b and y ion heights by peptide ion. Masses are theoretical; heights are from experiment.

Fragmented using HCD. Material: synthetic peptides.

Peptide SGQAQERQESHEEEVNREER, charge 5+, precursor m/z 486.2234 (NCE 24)
<peaks>
145.0608/100 [b2]
175.1190/13 [y1]
273.1194/26 [b3]
304.1616/6 [y2]
344.1565/4 [b4]
401.7119/13 [y6^2+]
433.2041/2 [y3]
442.8726/16 [y10^3+]
443.2123/9 [b8^2+]
456.5360/3 [b12^3+]
466.2332/13 [y7^2+]
471.8833/64 [y11^3+]
472.2150/51 [b5]
530.7545/24 [y8^2+]
575.5872/9 [b15^3+]
595.2758/43 [y9^2+]
652.6316/14 [y15^3+]
663.8053/11 [y10^2+]
695.3177/20 [y16^3+]
707.3213/6 [y11^2+]
718.9968/52 [y17^3+]
</peaks>

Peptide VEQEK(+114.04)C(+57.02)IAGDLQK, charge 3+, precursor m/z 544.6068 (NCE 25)
<peaks>
147.1128/8 [y1]
229.1183/36 [b2]
275.1714/4 [y2]
316.1741/5 [y6^2+]
357.1768/8 [b3]
364.6823/5 [b5^2+]
372.7162/4 [y7^2+]
388.2554/8 [y3]
444.6976/9 [b6^2+]
452.7315/6 [y8^2+]
486.2195/8 [b4]
501.2397/10 [b7^2+]
503.2824/5 [y4]
536.7582/4 [b8^2+]
560.3038/53 [y5]
573.8004/11 [y9^2+]
622.7824/1 [b10^2+]
631.3409/100 [y6]
638.3217/9 [y10^2+]
702.3510/25 [y11^2+]
728.3574/6 [b5]
744.4250/20 [y7]
766.8723/15 [y12^2+]
888.3880/13 [b6]
904.4557/9 [y8]
1001.4720/2 [b7]
1146.5936/1 [y9]
</peaks>

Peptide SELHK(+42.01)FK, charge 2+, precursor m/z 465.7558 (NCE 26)
<peaks>
147.1128/17 [y1]
217.0819/92 [b2]
294.1812/18 [y2]
301.1765/26 [y4^2+]
330.1660/7 [b3]
357.7185/100 [y5^2+]
422.2398/16 [y6^2+]
464.2867/60 [y3]
467.2249/13 [b4]
601.3456/96 [y4]
637.3304/20 [b5]
714.4297/87 [y5]
784.3988/17 [b6]
843.4723/4 [y6]
</peaks>

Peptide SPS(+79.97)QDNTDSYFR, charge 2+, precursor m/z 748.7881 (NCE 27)
<peaks>
175.1190/32 [y1]
185.0921/41 [b2]
322.1874/26 [y2]
352.0904/7 [b3]
480.1490/8 [b4]
485.2507/28 [y3]
572.2827/61 [y4]
595.1760/24 [b5]
687.3097/49 [y5]
705.2721/50 [y11^2+]
788.3574/48 [y6]
902.4003/91 [y7]
1017.4272/100 [y8]
1145.4858/43 [y9]
1312.4841/39 [y10]
</peaks>

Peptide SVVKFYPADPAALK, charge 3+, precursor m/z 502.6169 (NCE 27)
<peaks>
147.1128/7 [y1]
187.1077/33 [b2]
250.1656/30 [y5^2+]
260.1969/6 [y2]
286.1761/3 [b3]
307.6790/4 [y6^2+]
331.2340/7 [y3]
362.7050/2 [b6^2+]
391.7240/43 [y8^2+]
402.2711/8 [y4]
411.2314/14 [b7^2+]
414.2711/5 [b4]
446.7500/2 [b8^2+]
473.2556/3 [y9^2+]
499.3239/100 [y5]
561.3395/14 [b5]
610.8373/10 [y11^2+]
614.3508/46 [y6]
660.3715/29 [y12^2+]
685.3879/28 [y7]
724.4028/65 [b6]
782.4407/40 [y8]
892.4927/4 [b8]
945.5040/8 [y9]
1007.5197/6 [b9]
1092.5724/13 [y10]
</peaks>

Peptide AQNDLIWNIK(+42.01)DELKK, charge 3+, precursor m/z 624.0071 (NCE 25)
<peaks>
147.1128/1 [y1]
200.1030/19 [b2]
314.1459/1 [b3]
429.1729/1 [b4]
515.3006/2 [y8^2+]
517.3344/1 [y4]
542.2569/1 [b5]
608.3402/11 [y9^2+]
632.3614/2 [y5]
655.3409/1 [b6]
664.8823/13 [y10^2+]
721.4243/8 [y11^2+]
778.9377/14 [y12^2+]
802.4669/4 [y6]
835.9592/100 [y13^2+]
899.9885/2 [y14^2+]
915.5510/2 [y7]
1029.5939/4 [y8]
1215.6732/7 [y9]
1328.7573/1 [y10]
</peaks>